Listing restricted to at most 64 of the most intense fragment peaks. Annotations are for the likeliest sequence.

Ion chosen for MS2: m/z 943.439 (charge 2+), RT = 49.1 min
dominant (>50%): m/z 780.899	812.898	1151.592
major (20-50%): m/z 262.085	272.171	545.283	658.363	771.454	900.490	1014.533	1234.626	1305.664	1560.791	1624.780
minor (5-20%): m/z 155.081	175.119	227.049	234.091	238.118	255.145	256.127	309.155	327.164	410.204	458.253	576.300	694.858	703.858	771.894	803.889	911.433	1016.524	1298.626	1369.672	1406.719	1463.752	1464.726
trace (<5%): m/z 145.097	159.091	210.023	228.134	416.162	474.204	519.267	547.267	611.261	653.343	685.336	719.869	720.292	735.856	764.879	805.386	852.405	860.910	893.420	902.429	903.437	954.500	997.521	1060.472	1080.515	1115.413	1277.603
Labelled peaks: 175.119 y(1); 272.171 y(2); 458.253 y(3); 545.283 y(4); 658.363 y(5); 771.454 y(6); 900.490 y(7); 1014.533 y(8); 1151.592 y(9); 576.300 y(9)^2+; 1298.626 y(10); 1369.672 y(11); 685.336 y(11)^2+; 735.856 y(12)^2+; 1624.780 y(14); 812.898 y(14)^2+; 262.085 b(2); 416.162 b(4); 1115.413 b(10); 255.145 y(2)-17; 997.521 y(8)-17; 1234.626 y(10)-64; 1305.664 y(11)-64; 1406.719 y(12)-64; 703.858 y(12)-64^2+; 1560.791 y(14)-64; 780.899 y(14)-64^2+; 803.889 y(14)-18^2+; 234.091 a(2); 911.433 precursor-64^2+; 155.081 int PG; 238.118 int PGT-18; 256.127 int PGT; 327.164 int PGTA; 474.204 int PGTAM[+15.9949]; 611.261 int PGTAM[+15.9949]H; 159.091 imm. W
First choice: TC[+57.0215]PGTAM[+15.9949]HNEIISWPR
Certainty: 99%
Monoisotopic mass: 1884.8611 Da
Cleavages seen: 13 of 15
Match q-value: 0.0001
Source protein: Peptidoglycan-recognition protein (DPMN_056893, A0A9D4CSJ6)
Species: Dreissena polymorpha
Measured neutral mass: 1884.863 Da
Residues the ladder does not order: T1-C2, P3-G4

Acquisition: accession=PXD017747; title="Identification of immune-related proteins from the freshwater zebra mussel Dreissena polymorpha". Source organism: Dreissena polymorpha. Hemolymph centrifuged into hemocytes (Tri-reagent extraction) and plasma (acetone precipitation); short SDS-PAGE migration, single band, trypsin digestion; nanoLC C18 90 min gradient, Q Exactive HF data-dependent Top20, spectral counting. The enzyme used for digestion was trypsin. Measurements were performed with Q Exactive HF as the instrument.